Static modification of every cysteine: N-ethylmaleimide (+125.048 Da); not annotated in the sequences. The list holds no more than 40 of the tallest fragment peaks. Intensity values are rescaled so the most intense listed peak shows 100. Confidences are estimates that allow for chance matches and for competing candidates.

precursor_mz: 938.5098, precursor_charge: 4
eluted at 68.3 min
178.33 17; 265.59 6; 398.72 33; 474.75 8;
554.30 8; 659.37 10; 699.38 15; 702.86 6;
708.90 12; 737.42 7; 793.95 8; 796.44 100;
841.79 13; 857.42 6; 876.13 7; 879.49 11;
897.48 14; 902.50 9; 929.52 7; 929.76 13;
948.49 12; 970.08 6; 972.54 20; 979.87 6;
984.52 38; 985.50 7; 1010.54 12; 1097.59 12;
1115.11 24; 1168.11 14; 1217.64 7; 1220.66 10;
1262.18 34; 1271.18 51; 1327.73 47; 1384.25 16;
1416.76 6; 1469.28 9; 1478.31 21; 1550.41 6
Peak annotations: 699.38 = y7; 796.44 = y8; 398.72 = y8++; 897.48 = y9; 984.52 = y10; 1097.59 = y11; 1168.11 = y25++; 1217.64 = y26++; 1010.54 = b10; 554.30 = b11++; 659.37 = b13++; 708.90 = b14++; 737.42 = b15++; 793.95 = b16++; 972.54 = b20++; 1115.11 = b23++; 1220.66 = b26++; 1271.18 = b27++; 1327.73 = b28++; 1384.25 = b29++; 1478.31 = b31++; 1262.18 = b27-H2O++; 1469.28 = b31-H2O++
Peptide call: KPLSPAPAM(ox)TPPLVGLGGSRPSTPGGTLLSTPPATSAPR, fairly high, 90%
Mods: oxidation on M9
Elemental formula: C165H276N46O51S
Theoretical neutral mass: 3750.0138 Da
Precursor error: -1.0 ppm
Intensity explained: 78%
Measured neutral mass: 3750.010 Da

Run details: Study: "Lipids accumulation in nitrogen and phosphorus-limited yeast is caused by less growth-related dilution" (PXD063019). The study's record names Yarrowia lipolytica and Rhodotorula toruloides. Recorded for this sample: strain: IFO0880; material: cells; method: label-free data-dependent acquisition, Orbitrap Fusion Lumos. The digest was prepared with trypsin. Fragmentation method: HCD.